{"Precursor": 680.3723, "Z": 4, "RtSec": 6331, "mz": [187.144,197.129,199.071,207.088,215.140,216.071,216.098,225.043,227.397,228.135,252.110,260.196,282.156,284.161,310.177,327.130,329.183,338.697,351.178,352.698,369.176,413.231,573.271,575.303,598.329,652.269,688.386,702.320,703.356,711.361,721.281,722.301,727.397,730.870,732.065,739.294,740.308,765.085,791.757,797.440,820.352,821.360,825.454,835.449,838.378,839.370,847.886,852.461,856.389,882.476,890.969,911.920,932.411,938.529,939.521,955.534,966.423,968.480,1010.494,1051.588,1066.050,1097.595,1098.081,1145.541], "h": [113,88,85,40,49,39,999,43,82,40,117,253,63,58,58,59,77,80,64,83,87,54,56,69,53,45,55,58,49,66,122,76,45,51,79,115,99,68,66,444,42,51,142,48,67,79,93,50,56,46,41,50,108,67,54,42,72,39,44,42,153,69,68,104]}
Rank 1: TNIPVGDLKEKEQSQLIHLAEDLK
ID confidence: 0.90
Calculated monoisotopic mass: 2717.4600 Da
Matched intensity: 48%
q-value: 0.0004
Source protein: ATP-dependent Clp protease ATP-binding subunit ClpE (clpE, P35594)
Taxon: Streptococcus pneumoniae
Measured neutral mass: 2717.460 Da
Order not shown by the fragments: T1-N2, G6-K9, E10-K11, E12-L16, A20-D22, L23-K24
Peaks accounted for: 197.129 int(PV) | 199.071 b2-NH3 | 216.098 b2 | 228.135 int(NI) | 260.196 y2 | 329.183 b3 | 369.176 int(PVGD) | 413.231 y7²⁺ | 575.303 y5 | 598.329 b11²⁺ | 688.386 y6 | 732.065 y19³⁺ | 765.085 y20³⁺ | 797.440 y21³⁺ | 825.454 y7 | 882.476 b16-NH3²⁺ | 890.969 b16²⁺ | 938.529 b9 | 1097.595 y19²⁺

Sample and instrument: The sample was prepared from Streptococcus pneumoniae D39. Cells grown in C+Y to OD600 0.2, detergent lysis and sonication, GFP-Trap pull-down; on-bead miST digestion (deoxycholate, chloroacetamide, Trypsin/LysC), SCX desalting; LC-MS/MS on Orbitrap Exploris 480. Sample conditions: strain: D39; material: cell lysate; medium: C+Y medium; time: exponential phase (OD600 0.2); extract: GFP-Trap pull-down. Enzyme: trypsin. MS instrument: Orbitrap Exploris 480.